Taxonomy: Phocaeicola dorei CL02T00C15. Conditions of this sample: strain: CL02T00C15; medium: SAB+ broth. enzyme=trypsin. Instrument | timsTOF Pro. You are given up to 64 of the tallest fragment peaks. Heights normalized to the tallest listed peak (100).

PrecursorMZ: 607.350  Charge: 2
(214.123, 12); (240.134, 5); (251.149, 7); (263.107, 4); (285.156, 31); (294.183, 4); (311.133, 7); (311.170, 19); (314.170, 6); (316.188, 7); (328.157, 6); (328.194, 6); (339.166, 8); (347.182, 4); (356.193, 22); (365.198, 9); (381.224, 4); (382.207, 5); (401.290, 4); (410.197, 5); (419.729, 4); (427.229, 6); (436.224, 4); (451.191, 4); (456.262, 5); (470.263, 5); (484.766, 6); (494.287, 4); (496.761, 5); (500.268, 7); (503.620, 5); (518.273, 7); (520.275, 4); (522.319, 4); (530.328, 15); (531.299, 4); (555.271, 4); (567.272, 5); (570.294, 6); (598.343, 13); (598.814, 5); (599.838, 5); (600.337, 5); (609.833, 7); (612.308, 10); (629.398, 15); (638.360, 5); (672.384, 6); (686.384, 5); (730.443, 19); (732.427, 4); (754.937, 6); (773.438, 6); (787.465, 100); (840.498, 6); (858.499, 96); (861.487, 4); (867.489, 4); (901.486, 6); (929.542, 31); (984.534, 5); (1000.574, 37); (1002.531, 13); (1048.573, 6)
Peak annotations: 285.16 b3, 339.17 b4-NH3, 356.19 b4, 401.29 y3, 427.23 b5, 530.33 y4, 598.34 precursor-H2O++, 629.40 y5, 730.44 y6, 787.47 y7, 840.50 y8-H2O, 858.50 y8, 929.54 y9, 1000.57 y10
Leading candidate: VNAAAGTVELIR [99%]
Modified residues: none
Chemical formula: C52H92N16O17
Calculated mass: 1212.6826 Da
Bonds covered: 8 of 11
Neutral mass: 1212.685 Da
Residues the ladder does not order: V1-N2, L10-R12